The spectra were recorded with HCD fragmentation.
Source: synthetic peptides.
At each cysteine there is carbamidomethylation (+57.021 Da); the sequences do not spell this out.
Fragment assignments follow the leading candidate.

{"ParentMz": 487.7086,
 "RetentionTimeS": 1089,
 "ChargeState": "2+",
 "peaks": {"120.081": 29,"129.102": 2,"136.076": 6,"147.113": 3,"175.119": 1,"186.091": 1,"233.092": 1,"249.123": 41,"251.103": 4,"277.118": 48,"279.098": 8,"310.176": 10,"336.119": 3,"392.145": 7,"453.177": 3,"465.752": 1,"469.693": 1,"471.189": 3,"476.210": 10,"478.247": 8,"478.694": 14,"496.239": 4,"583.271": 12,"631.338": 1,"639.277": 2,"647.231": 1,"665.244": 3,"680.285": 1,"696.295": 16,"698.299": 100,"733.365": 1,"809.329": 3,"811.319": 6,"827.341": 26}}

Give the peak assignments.
y6 (698.299), b2 (277.118), a2 (249.123), immonium F (120.081), y7 (827.341), y5 (583.271), y2 (310.176), b3 (392.145), immonium Y (136.076), y4 (496.239), y1 (147.113), y7-H2O (809.329), b6 (665.244), y1-H2O (129.102), y6-H2O (680.285), b6-H2O (647.231)

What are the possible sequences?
{"FEDSGEYK": "high"}